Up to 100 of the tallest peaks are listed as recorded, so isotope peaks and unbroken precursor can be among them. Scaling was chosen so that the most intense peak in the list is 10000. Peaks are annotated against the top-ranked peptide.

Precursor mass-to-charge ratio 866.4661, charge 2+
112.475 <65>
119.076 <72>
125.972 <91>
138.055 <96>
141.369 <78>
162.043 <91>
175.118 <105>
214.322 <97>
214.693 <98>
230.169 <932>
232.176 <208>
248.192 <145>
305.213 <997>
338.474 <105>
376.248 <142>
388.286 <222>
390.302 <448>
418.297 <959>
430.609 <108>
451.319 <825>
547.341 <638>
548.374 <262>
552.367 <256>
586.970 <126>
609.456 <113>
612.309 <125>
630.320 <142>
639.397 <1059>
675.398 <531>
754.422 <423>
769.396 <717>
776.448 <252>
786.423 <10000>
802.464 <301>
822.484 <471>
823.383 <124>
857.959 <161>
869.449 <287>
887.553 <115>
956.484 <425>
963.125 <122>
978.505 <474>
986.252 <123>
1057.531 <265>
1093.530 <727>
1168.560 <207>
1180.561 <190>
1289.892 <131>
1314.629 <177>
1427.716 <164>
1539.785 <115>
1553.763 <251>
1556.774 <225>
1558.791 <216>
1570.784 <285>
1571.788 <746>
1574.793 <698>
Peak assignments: 305.213 is intact tag | 390.302 is a1 | 418.297 is b1 | 451.319 is y1 | 547.341 is b2 | 552.367 is y2 | 639.397 is y3 | 675.398 is b3 | 754.422 is y4 | 776.448 is b4 | 869.449 is y5 | 956.484 is y6 | 978.505 is b6 | 1057.531 is y7 | 1093.530 is b7 | 1168.560 is y8-NH3 | 1180.561 is b8 | 1314.629 is y9
Leading candidate: [TMTpro]-LEQTSDDSTK[TMTpro]
Confidence in the match: 0.99
Formula: C60[13C]14H124N14[15N]4O28
Calculated monoisotopic mass: 1730.9184 Da
Backbone bonds with an ion: 9 of 9

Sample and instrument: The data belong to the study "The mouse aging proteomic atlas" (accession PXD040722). The origin of the sample is Mus musculus. Sample conditions: strain: C57BL/6J; genotype: wild type; mixed in run: ages 6, 15, 24 and 30 months. The protease here was trypsin. Acquisition instrument: Orbitrap Fusion Lumos.